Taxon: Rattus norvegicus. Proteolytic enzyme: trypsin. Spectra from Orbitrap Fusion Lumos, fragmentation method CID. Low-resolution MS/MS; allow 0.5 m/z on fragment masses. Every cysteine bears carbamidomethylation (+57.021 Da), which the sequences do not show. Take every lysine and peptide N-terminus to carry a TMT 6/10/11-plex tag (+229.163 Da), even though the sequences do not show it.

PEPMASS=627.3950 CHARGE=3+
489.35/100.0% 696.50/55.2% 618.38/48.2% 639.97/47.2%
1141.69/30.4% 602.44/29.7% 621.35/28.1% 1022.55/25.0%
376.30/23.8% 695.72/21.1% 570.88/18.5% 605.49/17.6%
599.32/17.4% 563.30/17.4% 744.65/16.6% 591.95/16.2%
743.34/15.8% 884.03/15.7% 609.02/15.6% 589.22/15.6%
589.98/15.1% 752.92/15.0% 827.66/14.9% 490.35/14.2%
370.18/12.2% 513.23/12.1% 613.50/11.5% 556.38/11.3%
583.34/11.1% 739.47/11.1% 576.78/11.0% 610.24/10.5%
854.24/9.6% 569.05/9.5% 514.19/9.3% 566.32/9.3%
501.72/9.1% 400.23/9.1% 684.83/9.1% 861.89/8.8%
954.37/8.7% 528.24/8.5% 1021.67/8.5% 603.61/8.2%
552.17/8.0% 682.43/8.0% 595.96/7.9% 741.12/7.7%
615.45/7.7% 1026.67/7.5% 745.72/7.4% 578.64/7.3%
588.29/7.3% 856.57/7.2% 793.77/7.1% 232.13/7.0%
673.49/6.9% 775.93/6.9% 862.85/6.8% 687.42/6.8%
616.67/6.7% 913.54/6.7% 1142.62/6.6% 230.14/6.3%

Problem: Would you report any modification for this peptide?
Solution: No, nothing to report.

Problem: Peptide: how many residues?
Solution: Residues: 13.

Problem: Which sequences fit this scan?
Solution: GIPVFLGLDHIIK [confident]

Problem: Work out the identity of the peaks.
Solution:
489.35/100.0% [y2+] 696.50/55.2% [b11++] 618.38/48.2% [unknown] 639.97/47.2% [b10++]
1141.69/30.4% [b9+] 602.44/29.7% [y3+] 621.35/28.1% [parent-H2O+++] 1022.55/25.0% [unknown]
376.30/23.8% [y1+] 695.72/21.1% [unknown] 570.88/18.5% [unknown] 605.49/17.6% [unknown]
599.32/17.4% [unknown] 563.30/17.4% [unknown] 744.65/16.6% [unknown] 591.95/16.2% [unknown]
743.34/15.8% [b5+] 884.03/15.7% [unknown] 609.02/15.6% [unknown] 589.22/15.6% [unknown]
589.98/15.1% [unknown] 752.92/15.0% [b12++] 827.66/14.9% [unknown] 490.35/14.2% [y2+ isotope]
370.18/12.2% [unknown] 513.23/12.1% [unknown] 613.50/11.5% [unknown] 556.38/11.3% [unknown]
583.34/11.1% [unknown] 739.47/11.1% [y4+] 576.78/11.0% [unknown] 610.24/10.5% [unknown]
854.24/9.6% [unknown] 569.05/9.5% [unknown] 514.19/9.3% [unknown] 566.32/9.3% [unknown]
501.72/9.1% [unknown] 400.23/9.1% [b2+] 684.83/9.1% [unknown] 861.89/8.8% [unknown]
954.37/8.7% [unknown] 528.24/8.5% [unknown] 1021.67/8.5% [unknown] 603.61/8.2% [y3+ isotope]
552.17/8.0% [unknown] 682.43/8.0% [unknown] 595.96/7.9% [unknown] 741.12/7.7% [y11++]
615.45/7.7% [unknown] 1026.67/7.5% [b8+] 745.72/7.4% [unknown] 578.64/7.3% [unknown]
588.29/7.3% [unknown] 856.57/7.2% [b6+] 793.77/7.1% [unknown] 232.13/7.0% [unknown]
673.49/6.9% [unknown] 775.93/6.9% [unknown] 862.85/6.8% [unknown] 687.42/6.8% [b11-H2O++]
616.67/6.7% [unknown] 913.54/6.7% [b7+] 1142.62/6.6% [b9+ isotope] 230.14/6.3% [unknown]

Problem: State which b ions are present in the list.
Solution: b2, b5, b6, b7, b8, b9, b10, b11 and b12.

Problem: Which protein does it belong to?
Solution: Pyrethroid hydrolase Ces2a (Ces2a, Q8K3R0), residues 348 to 360 (not unique: other genes encoding it, 1).

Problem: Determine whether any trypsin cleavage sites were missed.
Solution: None present.